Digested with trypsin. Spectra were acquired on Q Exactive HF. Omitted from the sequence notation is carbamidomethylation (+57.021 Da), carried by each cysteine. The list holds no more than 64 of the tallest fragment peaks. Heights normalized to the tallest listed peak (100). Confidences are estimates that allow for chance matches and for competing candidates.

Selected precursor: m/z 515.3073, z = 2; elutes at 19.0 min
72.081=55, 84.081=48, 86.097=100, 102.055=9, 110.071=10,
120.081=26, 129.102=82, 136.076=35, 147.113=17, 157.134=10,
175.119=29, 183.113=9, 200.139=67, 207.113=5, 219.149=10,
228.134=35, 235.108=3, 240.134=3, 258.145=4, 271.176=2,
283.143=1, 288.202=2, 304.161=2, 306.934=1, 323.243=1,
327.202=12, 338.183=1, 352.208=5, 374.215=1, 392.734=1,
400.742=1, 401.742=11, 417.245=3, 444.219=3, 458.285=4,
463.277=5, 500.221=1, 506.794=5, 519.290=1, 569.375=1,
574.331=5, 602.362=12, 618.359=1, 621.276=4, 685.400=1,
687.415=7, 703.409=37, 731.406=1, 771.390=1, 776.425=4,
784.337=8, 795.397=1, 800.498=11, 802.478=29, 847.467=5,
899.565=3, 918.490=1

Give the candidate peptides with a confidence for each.
NLVTGKLER - very strong, 99%

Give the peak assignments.
175.119 = y1 +R | 304.161 = y2 +E | 417.245 = y3 +L | 602.362 = y5 +GK | 703.409 = y6 +T | 352.208 = y6^2 | 802.478 = y7 +V | 401.742 = y7^2 | 458.285 = y8^2 +L | 228.134 = b2 +NL | 327.202 = b3 +V | 685.400 = y6-H2O | 392.734 = y7-H2O^2 | 200.139 = a2 | 506.794 = precursor-NH3^2 | 240.134 = VTG-H2O internal | 258.145 = VTG internal | 72.081 = V immonium | 84.081 = K-NH3 immonium | 86.097 = L/I immonium | 102.055 = E immonium

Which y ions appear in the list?
y1, y2, y3, y5, y6, y7 and y8.

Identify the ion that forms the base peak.
Ion: L/I immonium. m/z: 86.097. Corresponds to the immonium ion of leucine or isoleucine.

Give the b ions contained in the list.
b2 and b3.